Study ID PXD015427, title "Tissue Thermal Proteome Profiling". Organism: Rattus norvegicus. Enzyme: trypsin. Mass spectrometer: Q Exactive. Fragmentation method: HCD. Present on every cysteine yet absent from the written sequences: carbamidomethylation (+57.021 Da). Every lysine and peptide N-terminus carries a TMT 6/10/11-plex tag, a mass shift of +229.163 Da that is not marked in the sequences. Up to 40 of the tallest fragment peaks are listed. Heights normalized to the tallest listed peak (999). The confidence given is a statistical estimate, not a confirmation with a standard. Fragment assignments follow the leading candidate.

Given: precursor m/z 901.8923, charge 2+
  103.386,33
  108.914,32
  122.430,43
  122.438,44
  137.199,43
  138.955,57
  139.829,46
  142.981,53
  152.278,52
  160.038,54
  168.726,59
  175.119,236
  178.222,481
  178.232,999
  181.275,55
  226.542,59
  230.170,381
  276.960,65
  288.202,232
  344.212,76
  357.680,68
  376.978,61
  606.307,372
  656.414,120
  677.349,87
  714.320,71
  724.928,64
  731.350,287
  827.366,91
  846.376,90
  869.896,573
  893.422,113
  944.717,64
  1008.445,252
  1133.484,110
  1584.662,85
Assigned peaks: 175.119 = y1; 288.202 = y2; 344.212 = b2; 606.307 = b4; 677.349 = b5; 893.422 = b7; 1008.445 = b8; 731.350 = y6-CH4SO; 846.376 = y7-CH4SO; 1133.484 = y10-CH4SO; 869.896 = p-CH4SO²⁺; 230.170 = tag ion
Rank 1: GGFDATDDACM[+15.9949]ELR - 90%
Calculated mass: 1801.7814 Da
Intensity explained: 50%
Bond coverage: 7 of 13
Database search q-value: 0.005
From protein: Bromodomain adjacent to zinc finger domain protein 1A (Baz1a, F1M4U9)
Protein positions: 577-590
Protein's organism: Rattus norvegicus
Order not shown by the fragments: G1-G2, F3-D4, T6-D7, A9-E12